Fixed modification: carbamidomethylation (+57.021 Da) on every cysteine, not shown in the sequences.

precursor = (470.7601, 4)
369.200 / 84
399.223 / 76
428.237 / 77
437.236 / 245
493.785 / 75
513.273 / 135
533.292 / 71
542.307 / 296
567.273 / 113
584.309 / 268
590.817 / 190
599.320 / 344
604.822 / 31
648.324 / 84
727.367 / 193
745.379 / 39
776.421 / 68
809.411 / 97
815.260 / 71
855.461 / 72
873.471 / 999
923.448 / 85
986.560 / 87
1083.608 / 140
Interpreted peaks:
y5 648.324
y6 776.421
y7 873.471
y7^2 437.236
y8 986.560
y8^2 493.785
y9 1083.608
y9^2 542.307
y10^2 599.320
b4 399.223
b5 513.273
b6 584.309
y7-H2O 855.461
y7-H2O^2 428.237
y9-H2O^2 533.292
y10-NH3^2 590.817
b6-NH3 567.273
int(PKEEDK) 727.367
Best hit: LDVANAVNPLPKEEDKK [99%]
Modified residues: none
Molecular formula: C82H138N22O28
Theoretical neutral mass: 1879.0051 Da
Mass error: +3.3 ppm
Explained intensity: 90%
Bond coverage: 9 of 16
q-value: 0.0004
Stretches of unproven order: L1-A4, E13-K17

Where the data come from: Sample source (organism): Arabidopsis thaliana. Recorded for this sample: strain: Col-0; time: 2.5 weeks growth; medium: soil, 16 hour photoperiod. Digestion protease: trypsin. The instrument in this experiment was Q Exactive.